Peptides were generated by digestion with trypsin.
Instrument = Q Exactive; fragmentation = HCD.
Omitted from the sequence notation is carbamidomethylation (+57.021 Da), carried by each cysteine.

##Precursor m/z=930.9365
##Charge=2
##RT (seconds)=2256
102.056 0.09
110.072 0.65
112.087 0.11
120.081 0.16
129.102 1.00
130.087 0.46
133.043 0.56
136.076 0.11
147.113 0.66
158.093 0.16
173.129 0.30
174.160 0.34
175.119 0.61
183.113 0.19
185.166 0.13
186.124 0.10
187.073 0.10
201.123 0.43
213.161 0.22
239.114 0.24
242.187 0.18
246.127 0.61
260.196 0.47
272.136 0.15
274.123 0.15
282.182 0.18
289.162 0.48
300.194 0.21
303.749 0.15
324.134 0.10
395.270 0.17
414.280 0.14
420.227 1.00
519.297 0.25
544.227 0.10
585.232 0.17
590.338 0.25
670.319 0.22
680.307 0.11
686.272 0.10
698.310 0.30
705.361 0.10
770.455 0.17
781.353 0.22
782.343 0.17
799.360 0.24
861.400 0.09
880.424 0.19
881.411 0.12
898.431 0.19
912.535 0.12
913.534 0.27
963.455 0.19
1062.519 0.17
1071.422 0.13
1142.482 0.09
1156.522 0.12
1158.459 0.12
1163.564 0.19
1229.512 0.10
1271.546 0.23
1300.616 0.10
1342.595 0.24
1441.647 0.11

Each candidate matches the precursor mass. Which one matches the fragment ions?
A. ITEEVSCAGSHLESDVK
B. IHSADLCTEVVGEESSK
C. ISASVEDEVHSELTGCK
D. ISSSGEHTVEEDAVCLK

ISSSGEHTVEEDAVCLK, listed as D. Matched b and y ions by option: 1 for A, 2 for B, 2 for C and 18 for D.

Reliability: 99%
Identified fragments:
- 102.06: imm(E)
- 110.07: imm(H)
- 129.10: y(1)-H2O
- 130.09: y(1)-NH3
- 133.04: imm(C(cam))
- 147.11: y(1)
- 173.13: a(2)
- 183.11: b(2)-H2O
- 187.07: internal GE
- 201.12: b(2)
- 239.11: internal HT
- 242.19: y(2)-H2O
- 246.13: internal CL-CO
- 260.20: y(2)
- 274.12: internal CL
- 324.13: internal GEH
- 420.23: y(3)
- 519.30: y(4)
- 590.34: y(5)
- 670.32: a(7)
- 680.31: b(7)-H2O
- 698.31: b(7)
- 705.36: y(6)
- 781.35: b(8)-H2O
- 799.36: b(8)
- 880.42: b(9)-H2O
- 898.43: b(9)
- 963.46: y(8)
- 1062.52: y(9)
- 1156.52: b(11)
- 1163.56: y(10)
- 1271.55: b(12)
- 1300.62: y(11)
- 1342.60: b(13)
- 1441.65: b(14)